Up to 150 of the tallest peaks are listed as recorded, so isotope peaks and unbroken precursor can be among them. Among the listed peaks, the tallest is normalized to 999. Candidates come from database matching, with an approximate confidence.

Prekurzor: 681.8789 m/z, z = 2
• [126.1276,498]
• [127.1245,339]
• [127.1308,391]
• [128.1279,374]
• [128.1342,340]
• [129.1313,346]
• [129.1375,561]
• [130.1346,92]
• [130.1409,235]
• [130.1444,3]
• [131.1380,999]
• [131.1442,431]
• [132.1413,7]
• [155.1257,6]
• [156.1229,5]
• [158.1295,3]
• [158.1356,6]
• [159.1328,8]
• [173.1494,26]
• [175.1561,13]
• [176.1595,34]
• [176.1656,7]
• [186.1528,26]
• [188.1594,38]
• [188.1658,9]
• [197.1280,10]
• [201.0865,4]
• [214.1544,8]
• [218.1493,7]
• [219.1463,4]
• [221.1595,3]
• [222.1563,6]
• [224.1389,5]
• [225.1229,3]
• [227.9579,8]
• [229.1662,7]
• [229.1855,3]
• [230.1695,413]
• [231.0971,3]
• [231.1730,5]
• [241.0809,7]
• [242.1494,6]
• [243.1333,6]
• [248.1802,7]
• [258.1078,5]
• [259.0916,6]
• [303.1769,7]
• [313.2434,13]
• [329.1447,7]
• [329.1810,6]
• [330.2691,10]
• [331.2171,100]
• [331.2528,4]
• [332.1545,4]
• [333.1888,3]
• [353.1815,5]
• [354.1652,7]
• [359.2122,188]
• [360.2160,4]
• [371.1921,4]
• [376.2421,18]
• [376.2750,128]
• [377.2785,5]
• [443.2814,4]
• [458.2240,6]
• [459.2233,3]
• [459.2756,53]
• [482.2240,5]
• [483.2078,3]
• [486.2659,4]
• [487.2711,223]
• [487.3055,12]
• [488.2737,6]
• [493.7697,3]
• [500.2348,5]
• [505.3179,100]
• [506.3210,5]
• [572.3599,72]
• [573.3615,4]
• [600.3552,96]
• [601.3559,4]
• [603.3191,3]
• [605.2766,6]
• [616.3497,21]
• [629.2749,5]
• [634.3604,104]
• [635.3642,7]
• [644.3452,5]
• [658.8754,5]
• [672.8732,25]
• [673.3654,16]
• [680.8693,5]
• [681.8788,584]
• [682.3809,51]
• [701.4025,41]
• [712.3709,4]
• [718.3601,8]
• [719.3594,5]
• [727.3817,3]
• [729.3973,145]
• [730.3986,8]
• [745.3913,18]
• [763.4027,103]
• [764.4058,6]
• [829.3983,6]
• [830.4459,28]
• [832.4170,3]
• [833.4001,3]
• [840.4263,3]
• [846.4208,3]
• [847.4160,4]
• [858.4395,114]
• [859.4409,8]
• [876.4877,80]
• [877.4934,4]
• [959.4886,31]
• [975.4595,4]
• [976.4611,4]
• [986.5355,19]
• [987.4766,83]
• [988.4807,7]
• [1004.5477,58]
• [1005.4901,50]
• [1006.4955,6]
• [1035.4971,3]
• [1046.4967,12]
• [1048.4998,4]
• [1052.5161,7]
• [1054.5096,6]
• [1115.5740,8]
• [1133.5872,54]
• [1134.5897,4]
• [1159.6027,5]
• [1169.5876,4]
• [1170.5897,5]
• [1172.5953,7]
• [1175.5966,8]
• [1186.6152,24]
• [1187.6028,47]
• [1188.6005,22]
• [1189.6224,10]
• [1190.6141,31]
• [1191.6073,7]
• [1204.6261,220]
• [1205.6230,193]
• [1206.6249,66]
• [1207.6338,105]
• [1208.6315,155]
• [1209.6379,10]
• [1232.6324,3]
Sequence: (tmt)-EQLEEEK(tmt)
Match confidence: firm, 99%
Could also be: none in contention
Modified residues: a TMT 6/10/11-plex tag on the N-terminus and a TMT 6/10/11-plex tag on K7
Mass error: -0.8 ppm
Backbone bonds with an ion: 6 of 6
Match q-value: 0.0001
Measured neutral mass: 1361.743 Da
Stretches of unproven order: none
Annotation:
376.2750,y1
505.3179,y2
634.3604,y3
763.4027,y4
876.4877,y5
1004.5477,y6
359.2122,b1
487.2711,b2
600.3552,b3
729.3973,b4
858.4395,b5
987.4766,b6
487.3055,y2-H2O
616.3497,y3-H2O
745.3913,y4-H2O
986.5355,y6-H2O
493.7697,y6-H2O++
712.3709,b4-NH3
840.4263,b5-H2O
331.2171,a1
459.2756,a2
572.3599,a3
701.4025,a4
830.4459,a5
959.4886,a6
672.8732,precursor-H2O++
673.3654,precursor-NH3++
681.8788,precursor++
214.1544,int QL-CO
225.1229,int LE-H2O
231.0971,int EE-CO
241.0809,int EE-H2O
242.1494,int QL
243.1333,int LE
259.0916,int EE
353.1815,int QLE-H2O
371.1921,int QLE
500.2348,int QLEE
230.1695,cleaved tag
126.1276,tag reporter
127.1245,tag reporter
127.1308,tag reporter
128.1279,tag reporter
128.1342,tag reporter
129.1313,tag reporter
129.1375,tag reporter
130.1346,tag reporter
130.1409,tag reporter
130.1444,tag reporter
131.1380,tag reporter
131.1442,tag reporter
132.1413,tag reporter 13C
231.1730,cleaved tag 13C
360.2160,b1 13C
377.2785,y1 13C
488.2737,b2 13C
506.3210,y2 13C
573.3615,a3 13C
601.3559,b3 13C
635.3642,y3 13C
682.3809,precursor++ 13C
730.3986,b4 13C
764.4058,y4 13C
859.4409,b5 13C
877.4934,y5 13C
988.4807,b6 13C

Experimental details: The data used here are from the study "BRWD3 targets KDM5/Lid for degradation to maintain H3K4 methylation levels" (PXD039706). This one is from Drosophila melanogaster. Recorded for this sample: material: embryos; time: 18-24 h after egg laying; extract: anti-HA immunoprecipitation; mixed conditions: BRWD3-HA IP and Oregon-R control IP, 3 replicates each. Enzyme used for proteolysis: trypsin. Run on Orbitrap Fusion, fragmented with HCD.